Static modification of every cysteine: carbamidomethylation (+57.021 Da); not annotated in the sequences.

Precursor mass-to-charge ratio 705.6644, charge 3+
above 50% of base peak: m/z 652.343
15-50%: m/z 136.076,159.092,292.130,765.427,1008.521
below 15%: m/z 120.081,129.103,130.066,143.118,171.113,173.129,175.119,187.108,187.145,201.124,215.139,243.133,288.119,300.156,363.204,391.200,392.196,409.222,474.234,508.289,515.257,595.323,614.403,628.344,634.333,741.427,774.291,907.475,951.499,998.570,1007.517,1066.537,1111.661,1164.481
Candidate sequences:
1. AGYVSIDNNDDWLGSVYAR (confidence 99%)
Mods: none
Calculated mass: 2113.9705 Da
Explained intensity: 70%
Backbone bonds with an ion: 10 of 18
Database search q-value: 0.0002
Precursor neutral mass: 2113.971 Da
Order taken from the database: A1-Y3, S5-D10, Y17-A18
Peak identities:
* 652.34 = y6
* 159.09 = Imm-W
* 765.43 = y7
* 136.08 = Imm-Y
* 292.13 = b3
* 175.12 = y1
* 595.32 = y5
* 409.22 = y3
* 171.11 = int(LG)
* 1164.48 = b11
* 951.50 = y8
* 143.12 = int(LG-CO)
* 508.29 = y4
* 363.20 = a4
* 392.20 = y3-NH3
* 634.33 = y6-H2O
* 391.20 = b4
* 187.11 = int(VS)
* 173.13 = int(SI-CO)
* 1066.54 = y9
* 201.12 = int(SI)

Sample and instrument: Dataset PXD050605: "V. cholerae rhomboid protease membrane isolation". Organism: Vibrio cholerae O1 biovar El Tor str. N16961. Sample conditions: strain: N16961; material: membrane fraction; fraction: gel band 10. Proteins were subjected to digestion with trypsin. Acquired on Orbitrap Fusion Lumos.